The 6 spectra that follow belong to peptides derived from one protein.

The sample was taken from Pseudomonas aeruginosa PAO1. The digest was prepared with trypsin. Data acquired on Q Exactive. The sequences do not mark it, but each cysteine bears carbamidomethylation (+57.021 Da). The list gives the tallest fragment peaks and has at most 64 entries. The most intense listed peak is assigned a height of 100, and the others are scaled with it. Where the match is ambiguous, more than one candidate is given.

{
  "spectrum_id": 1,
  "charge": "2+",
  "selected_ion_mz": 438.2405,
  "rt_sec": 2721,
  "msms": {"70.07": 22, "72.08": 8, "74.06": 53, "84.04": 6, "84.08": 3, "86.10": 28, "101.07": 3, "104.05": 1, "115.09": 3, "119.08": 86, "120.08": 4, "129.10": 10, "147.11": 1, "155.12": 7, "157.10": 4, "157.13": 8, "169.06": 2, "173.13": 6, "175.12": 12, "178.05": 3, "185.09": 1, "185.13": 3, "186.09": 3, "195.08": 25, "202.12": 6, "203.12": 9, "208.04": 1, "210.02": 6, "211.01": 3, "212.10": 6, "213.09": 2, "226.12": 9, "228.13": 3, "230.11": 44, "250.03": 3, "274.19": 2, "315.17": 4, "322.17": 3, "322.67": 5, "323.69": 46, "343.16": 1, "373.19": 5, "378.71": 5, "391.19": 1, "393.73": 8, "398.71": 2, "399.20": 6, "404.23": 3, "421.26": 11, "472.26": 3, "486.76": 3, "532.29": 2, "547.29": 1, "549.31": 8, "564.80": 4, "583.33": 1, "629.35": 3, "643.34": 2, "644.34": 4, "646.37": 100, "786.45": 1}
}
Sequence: TQPQFVR (99%)
Peak assignments: 70.07 imm. P, 72.08 imm. V, 74.06 a1, 84.04 imm. Q-NH3, 101.07 imm. Q, 120.08 imm. F, 175.12 y1, 202.12 a2, 212.10 b2-H2O, 213.09 b2-NH3, 226.12 internal-QP, 230.11 b2, 274.19 y2, 315.17 y5-NH3++, 323.69 y5++, 373.19 internal-PQF, 404.23 y3-NH3, 421.26 y3, 472.26 internal-PQFV, 532.29 y4-NH3, 549.31 y4, 629.35 y5-NH3, 646.37 y5

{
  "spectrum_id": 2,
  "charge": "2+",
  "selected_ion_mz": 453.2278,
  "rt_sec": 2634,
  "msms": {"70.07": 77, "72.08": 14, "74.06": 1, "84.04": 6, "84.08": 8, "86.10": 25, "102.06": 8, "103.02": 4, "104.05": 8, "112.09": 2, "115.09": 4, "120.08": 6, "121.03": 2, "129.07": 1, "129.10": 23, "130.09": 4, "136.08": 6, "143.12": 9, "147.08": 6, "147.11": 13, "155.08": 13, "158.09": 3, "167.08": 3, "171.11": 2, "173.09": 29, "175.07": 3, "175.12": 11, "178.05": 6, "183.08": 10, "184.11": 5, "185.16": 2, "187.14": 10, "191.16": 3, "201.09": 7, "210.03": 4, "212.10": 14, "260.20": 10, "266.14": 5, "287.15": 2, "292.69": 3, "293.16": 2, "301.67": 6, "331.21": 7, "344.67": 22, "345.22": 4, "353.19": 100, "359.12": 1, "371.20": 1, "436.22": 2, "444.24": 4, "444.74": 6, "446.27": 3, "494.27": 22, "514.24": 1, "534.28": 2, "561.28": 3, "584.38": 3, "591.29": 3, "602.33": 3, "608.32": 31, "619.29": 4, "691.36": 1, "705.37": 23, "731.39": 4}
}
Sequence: EAPNYRVG (98%)
Peak assignments: 70.07 imm. P, 72.08 imm. V, 84.04 imm. E-H2O, 102.06 a1, 112.09 imm. R-NH3, 136.08 imm. Y, 173.09 a2, 183.08 b2-H2O, 184.11 internal-PN-CO, 201.09 b2, 212.10 internal-PN, 331.21 y3, 344.67 y6-NH3++, 353.19 y6++, 494.27 y4, 591.29 y5-NH3, 608.32 y5, 705.37 y6

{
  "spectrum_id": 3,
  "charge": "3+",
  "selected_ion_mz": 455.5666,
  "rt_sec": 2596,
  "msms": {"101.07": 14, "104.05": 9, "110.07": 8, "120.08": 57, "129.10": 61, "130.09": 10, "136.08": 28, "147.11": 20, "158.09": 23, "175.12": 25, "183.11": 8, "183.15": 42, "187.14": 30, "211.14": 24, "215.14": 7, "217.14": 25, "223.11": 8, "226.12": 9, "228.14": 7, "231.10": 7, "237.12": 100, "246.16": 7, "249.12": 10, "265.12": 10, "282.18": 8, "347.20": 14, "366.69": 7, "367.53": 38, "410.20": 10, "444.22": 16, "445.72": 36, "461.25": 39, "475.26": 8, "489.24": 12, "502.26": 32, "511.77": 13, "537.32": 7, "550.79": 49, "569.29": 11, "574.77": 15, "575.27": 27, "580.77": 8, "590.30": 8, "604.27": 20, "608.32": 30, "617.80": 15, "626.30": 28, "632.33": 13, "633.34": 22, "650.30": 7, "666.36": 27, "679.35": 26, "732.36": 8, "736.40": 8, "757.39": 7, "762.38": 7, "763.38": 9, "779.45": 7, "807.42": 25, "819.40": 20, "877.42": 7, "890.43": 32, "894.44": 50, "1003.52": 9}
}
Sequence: TYPLASKDEQGR (98%)
Peak assignments: 101.07 imm. Q, 136.08 imm. Y, 158.09 y1-NH3, 175.12 y1, 237.12 a2, 265.12 b2, 282.18 internal-PLA, 366.69 y6++, 367.53 y10+++, 410.20 y7++, 445.72 y8++, 475.26 b4, 489.24 y4, 502.26 y9++, 550.79 y10++, 604.27 y5, 732.36 y6, 819.40 y7, 890.43 y8, 1003.52 y9

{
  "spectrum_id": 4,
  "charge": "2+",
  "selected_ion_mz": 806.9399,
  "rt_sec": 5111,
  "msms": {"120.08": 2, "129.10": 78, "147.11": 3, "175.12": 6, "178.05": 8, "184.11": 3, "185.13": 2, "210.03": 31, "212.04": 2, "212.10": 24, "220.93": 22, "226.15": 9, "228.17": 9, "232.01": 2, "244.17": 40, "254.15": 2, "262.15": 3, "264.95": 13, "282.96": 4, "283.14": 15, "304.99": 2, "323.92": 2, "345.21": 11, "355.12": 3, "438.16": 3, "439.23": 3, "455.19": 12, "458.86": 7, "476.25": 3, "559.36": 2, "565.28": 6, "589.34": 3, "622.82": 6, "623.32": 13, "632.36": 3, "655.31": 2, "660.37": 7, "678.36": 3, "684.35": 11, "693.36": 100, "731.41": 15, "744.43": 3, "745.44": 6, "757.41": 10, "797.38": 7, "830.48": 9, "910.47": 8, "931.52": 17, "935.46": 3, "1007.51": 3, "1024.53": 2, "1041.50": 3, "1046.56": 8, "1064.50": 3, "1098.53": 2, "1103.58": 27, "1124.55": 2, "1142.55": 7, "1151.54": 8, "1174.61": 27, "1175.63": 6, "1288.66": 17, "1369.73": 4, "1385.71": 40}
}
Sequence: VKPNAGDTVAAIMTPK (99%)
Peak assignments: 129.10 y1-H2O, 147.11 y1, 184.11 internal-PN-CO, 185.13 internal-AI, 212.10 internal-PN, 226.15 y2-H2O, 228.17 b2, 244.17 y2, 283.14 internal-PNA, 345.21 y3, 455.19 internal-PNAGD, 476.25 y4, 589.34 y5, 660.37 y6, 684.35 y14-H2O++, 693.36 y14++, 731.41 y7, 757.41 y15++, 830.48 y8, 931.52 y9, 1007.51 b11-NH3, 1024.53 b11, 1046.56 y10, 1103.58 y11, 1174.61 y12, 1288.66 y13, 1369.73 b14, 1385.71 y14

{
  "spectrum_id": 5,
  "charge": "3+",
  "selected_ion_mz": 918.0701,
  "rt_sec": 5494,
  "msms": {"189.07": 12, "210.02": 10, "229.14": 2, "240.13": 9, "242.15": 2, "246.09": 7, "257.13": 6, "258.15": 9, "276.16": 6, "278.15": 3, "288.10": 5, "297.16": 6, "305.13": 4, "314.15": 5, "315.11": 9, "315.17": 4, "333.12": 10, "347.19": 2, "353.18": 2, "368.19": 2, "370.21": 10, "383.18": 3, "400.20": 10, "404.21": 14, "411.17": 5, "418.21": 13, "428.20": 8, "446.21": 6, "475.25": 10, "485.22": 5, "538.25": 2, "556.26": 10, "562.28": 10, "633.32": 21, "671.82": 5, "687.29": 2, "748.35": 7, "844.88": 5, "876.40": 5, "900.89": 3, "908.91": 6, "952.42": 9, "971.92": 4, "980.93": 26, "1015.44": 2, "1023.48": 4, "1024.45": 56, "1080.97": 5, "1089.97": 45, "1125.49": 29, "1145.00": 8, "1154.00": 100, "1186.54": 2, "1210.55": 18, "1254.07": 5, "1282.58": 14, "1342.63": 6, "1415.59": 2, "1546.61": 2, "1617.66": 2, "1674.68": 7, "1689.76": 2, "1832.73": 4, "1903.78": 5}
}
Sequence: GMGSLGAMSGSQGSSDRYFQDASAGAEK (99%)
Peak assignments: 189.07 b2, 242.15 internal-LGA, 246.09 b3, 258.15 y2-H2O, 276.16 y2, 305.13 a4, 315.11 b4-H2O, 315.17 internal-GSLG, 333.12 b4, 347.19 y3, 404.21 y4, 418.21 a5, 428.20 b5-H2O, 446.21 b5, 475.25 y5, 485.22 b6-H2O, 556.26 b7-H2O, 562.28 y6, 633.32 y7, 671.82 y12++, 687.29 b8-H2O, 748.35 y8, 844.88 y16++, 876.40 y9, 908.91 y17++, 952.42 y18++, 971.92 y19-H2O++, 980.93 y19++, 1015.44 y20-H2O++, 1023.48 y10, 1024.45 y20++, 1080.97 y21-H2O++, 1089.97 y21++, 1125.49 y22++, 1145.00 y23-H2O++, 1154.00 y23++, 1186.54 y11, 1210.55 y24++, 1254.07 y25++, 1282.58 y26++, 1342.63 y12

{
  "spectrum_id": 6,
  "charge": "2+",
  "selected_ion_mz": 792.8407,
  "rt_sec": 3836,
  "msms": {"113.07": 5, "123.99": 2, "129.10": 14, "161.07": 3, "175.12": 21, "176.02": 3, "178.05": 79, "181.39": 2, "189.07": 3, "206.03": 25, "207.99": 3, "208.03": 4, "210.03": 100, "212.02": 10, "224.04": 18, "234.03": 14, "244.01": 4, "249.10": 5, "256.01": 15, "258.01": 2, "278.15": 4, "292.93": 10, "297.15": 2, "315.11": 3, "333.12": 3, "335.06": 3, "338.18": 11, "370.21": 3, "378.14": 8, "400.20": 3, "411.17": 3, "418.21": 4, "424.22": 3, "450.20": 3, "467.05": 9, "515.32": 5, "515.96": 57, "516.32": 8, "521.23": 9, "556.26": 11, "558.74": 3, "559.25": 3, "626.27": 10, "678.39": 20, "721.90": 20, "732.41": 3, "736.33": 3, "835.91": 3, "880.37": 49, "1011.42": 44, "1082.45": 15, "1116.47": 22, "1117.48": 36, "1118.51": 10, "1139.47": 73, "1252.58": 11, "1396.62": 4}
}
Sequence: GMGSLGAMSGSQGSSDR (99%)
Peak assignments: 161.07 a2, 175.12 y1, 189.07 b2, 315.11 b4-H2O, 333.12 b4, 521.23 y5, 556.26 b7-H2O, 736.33 y7, 880.37 y9, 1011.42 y10, 1082.45 y11, 1139.47 y12, 1252.58 y13, 1396.62 y15

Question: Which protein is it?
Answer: Inosine-5'-monophosphate dehydrogenase (guaB, Q9HXM5).

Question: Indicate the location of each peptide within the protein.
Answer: VKPNAGDTVAAIMTPK (140-155), TYPLASKDEQGR (205-216), GMGSLGAMSGSQGSSDR (386-402), GMGSLGAMSGSQGSSDRYFQDASAGAEK (386-413), TQPQFVR (457-463), EAPNYRVG (482-489).

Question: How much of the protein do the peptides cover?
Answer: Covered residues: 71/489 (15%).